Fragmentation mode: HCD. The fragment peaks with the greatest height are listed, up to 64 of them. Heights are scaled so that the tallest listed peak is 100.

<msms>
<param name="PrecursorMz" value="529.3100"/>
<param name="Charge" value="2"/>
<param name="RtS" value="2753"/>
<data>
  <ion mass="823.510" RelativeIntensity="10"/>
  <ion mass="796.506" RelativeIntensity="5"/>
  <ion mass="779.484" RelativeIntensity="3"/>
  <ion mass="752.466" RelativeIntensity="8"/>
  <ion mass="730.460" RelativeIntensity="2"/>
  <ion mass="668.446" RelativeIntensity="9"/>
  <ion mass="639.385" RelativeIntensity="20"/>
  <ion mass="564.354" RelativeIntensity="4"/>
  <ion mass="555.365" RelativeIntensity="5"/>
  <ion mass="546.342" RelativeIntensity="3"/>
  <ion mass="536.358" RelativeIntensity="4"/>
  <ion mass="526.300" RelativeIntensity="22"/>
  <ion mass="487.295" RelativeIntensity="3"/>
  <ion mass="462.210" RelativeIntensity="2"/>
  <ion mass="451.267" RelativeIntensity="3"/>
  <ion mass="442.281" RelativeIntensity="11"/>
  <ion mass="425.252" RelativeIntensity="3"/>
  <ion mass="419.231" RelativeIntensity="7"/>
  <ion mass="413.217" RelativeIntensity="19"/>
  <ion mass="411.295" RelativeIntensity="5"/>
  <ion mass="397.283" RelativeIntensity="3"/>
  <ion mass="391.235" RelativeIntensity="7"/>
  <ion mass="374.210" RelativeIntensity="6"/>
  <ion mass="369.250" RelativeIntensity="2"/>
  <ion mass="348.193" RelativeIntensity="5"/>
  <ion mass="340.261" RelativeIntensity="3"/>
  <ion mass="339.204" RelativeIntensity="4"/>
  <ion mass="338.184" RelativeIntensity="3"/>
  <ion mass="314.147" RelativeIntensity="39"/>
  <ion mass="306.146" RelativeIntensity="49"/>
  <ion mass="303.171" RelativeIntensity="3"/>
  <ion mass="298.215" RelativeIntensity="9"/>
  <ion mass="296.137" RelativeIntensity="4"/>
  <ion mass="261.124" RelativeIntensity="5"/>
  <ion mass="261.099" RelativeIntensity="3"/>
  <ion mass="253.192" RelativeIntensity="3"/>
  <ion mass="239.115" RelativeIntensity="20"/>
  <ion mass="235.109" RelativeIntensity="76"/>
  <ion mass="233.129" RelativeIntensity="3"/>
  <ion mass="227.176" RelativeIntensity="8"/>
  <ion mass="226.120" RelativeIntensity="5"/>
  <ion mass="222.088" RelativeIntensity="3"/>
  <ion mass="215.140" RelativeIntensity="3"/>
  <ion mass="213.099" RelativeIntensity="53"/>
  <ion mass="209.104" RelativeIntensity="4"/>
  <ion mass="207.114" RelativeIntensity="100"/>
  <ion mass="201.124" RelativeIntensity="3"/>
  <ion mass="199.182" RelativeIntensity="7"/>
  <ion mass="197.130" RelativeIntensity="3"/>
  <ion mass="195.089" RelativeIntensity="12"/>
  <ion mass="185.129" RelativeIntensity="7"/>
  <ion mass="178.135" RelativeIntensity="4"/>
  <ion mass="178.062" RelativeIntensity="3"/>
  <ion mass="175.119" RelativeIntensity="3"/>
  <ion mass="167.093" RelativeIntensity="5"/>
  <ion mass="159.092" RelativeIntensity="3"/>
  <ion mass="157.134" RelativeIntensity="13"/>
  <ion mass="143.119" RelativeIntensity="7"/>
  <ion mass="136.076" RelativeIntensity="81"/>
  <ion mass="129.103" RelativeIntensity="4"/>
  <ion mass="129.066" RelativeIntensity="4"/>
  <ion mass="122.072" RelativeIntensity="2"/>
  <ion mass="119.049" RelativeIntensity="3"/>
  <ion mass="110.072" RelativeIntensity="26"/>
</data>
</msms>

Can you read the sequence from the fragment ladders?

The precursor is at m/z 529.3100, its charge is 2+, and its neutral mass is 1056.605 Da.

In the y series, reading runs from the C-terminus and begins at water plus a proton (19.018):
y2 213.099: +194.081 = a gap consistent with G + H
y3 314.147: +101.048 = T
y4 413.217: +99.070 = V
y5 526.300: +113.083 = L/I
y6 639.385: +113.085 = L/I
y7 752.466: +113.081 = L/I
y8 823.510: +71.044 = A
Delta mass, final y ion to intact peptide (MH+): 234.10 = a gap consistent with A + Y, or F + S, or H + P

Stepping through the b ions from the N-terminus, beginning from a proton (1.007):
b2 235.109: +234.102 = a gap consistent with A + Y, or F + S, or H + P
b3 306.146: +71.037 = A
b4 419.231: +113.085 = L/I

Combined: <gap 234.102>ALLLVT<gap 194.081>. These steps give only the mass of each gap. L stands for leucine or isoleucine, which have the same mass.

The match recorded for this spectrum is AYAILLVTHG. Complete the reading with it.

Gap 234.102 -> AY (234.100)
Gap 194.081 -> HG (194.080)
Whole peptide: calculated 1056.597 Da, measured 1056.605.

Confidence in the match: confident
Ions assigned: immonium H 110.072 | immonium Y 136.076 | internal-AI-CO 157.134 | internal-AI 185.129 | y2-H2O 195.089 | internal-IL-CO 199.182 | internal-VT 201.124 | a2 207.114 | y2 213.099 | internal-IL 227.176 | b2 235.109 | internal-TH 239.115 | y3-H2O 296.137 | internal-AIL 298.215 | b3 306.146 | y3 314.147 | internal-VTH 338.184 | internal-ILL 340.261 | internal-YAI 348.193 | a4 391.235 | internal-AILL 411.295 | y4 413.217 | b4 419.231 | internal-LVTH 451.267 | y5 526.300 | y6 639.385 | y7 752.466 | y8 823.510